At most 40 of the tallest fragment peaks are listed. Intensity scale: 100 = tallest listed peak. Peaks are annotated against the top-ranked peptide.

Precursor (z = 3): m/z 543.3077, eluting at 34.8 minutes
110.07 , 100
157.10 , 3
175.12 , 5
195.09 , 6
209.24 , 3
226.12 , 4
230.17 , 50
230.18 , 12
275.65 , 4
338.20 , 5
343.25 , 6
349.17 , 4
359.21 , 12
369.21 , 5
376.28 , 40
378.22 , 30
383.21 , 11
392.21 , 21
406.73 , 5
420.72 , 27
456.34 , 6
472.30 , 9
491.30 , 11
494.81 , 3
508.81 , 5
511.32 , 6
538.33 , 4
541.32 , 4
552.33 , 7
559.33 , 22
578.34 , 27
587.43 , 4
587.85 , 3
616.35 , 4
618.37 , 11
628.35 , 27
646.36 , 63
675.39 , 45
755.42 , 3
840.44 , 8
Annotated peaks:
ion	m/z
y1	376.28
y2	491.30
y3	578.34
y4	675.39
y4²⁺	338.20
b1	359.21
b2	472.30
b3	559.33
b4	646.36
b5²⁺	392.21
b6	840.44
b6²⁺	420.72
b3-H2O	541.32
b4-H2O	628.35
b5-H2O²⁺	383.21
a4	618.37
internal HG	195.09
H immonium	110.07
cleaved tag	230.17
Interpretation: [+229.1629]-EISSHGLPSDK[+229.1629]
Assignment confidence: 99%
PTMs: a TMT 6/10/11-plex tag on the N-terminus and a TMT 6/10/11-plex tag on K11
Elemental formula: C65[13C]8H120N16[15N]2O23
Monoisotopic mass: 1626.8983 Da
Error: +1.8 ppm
Explained intensity: 79%
Bonds covered: 10 of 10
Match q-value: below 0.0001
From protein: Dystonin (DST, Q03001)
Protein's organism: Homo sapiens
Observed mass: 1626.901 Da
Order taken from the database: none

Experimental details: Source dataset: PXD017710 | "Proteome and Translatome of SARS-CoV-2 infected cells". The sample under study is from Homo sapiens. Conditions of this sample: run type: fraction series; material: cells; fraction: 7. Digestion: trypsin. The measurements used Q Exactive HF as the mass spectrometer and HCD for fragmentation.